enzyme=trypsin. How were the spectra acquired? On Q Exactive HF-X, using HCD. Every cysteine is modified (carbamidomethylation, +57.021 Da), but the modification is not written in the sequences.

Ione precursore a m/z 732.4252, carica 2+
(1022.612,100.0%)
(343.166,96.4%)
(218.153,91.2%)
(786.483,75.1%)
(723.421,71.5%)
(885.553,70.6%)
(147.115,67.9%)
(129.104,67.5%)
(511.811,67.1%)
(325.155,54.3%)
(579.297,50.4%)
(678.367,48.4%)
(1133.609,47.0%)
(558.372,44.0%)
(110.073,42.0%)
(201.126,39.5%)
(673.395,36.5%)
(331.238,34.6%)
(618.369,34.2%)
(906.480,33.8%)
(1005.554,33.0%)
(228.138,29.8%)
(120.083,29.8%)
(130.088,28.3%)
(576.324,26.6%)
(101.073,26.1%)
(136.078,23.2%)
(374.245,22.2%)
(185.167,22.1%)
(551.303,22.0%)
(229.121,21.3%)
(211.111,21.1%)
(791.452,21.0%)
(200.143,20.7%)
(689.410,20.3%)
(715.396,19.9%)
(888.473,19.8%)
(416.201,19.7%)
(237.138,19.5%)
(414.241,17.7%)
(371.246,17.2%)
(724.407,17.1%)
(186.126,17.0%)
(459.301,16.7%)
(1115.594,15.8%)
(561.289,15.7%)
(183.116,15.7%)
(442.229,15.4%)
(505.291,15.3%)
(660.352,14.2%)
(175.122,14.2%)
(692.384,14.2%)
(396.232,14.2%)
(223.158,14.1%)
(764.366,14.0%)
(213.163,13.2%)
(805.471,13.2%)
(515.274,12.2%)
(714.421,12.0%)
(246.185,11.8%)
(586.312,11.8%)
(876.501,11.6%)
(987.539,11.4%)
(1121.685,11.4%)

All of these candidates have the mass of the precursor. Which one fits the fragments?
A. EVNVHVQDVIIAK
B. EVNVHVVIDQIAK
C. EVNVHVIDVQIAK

Chosen: C (EVNVHVIDVQIAK).

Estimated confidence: 99%
Peak assignments:
mz,ion
101.073,imm Q
110.073,imm H
129.104,y1-H2O
130.088,y1-NH3
147.115,y1
185.167,int(VI-CO)
200.143,y2-H2O
201.126,a2
211.111,b2-H2O
213.163,int(VI)
218.153,y2
228.138,int(VQ)
229.121,b2
237.138,int(VH)
325.155,b3-H2O
331.238,y3
343.166,b3
396.232,b7²⁺
459.301,y4
511.811,y9²⁺
551.303,a5
558.372,y5
561.289,b5-H2O
579.297,b5
618.369,y11²⁺
660.352,b6-H2O
673.395,y6
678.367,b6
723.421,precursor-H2O²⁺
786.483,y7
791.452,b7
885.553,y8
888.473,b8-H2O
906.480,b8
987.539,b9-H2O
1005.554,b9
1022.612,y9
1115.594,b10-H2O
1121.685,y10
1133.609,b10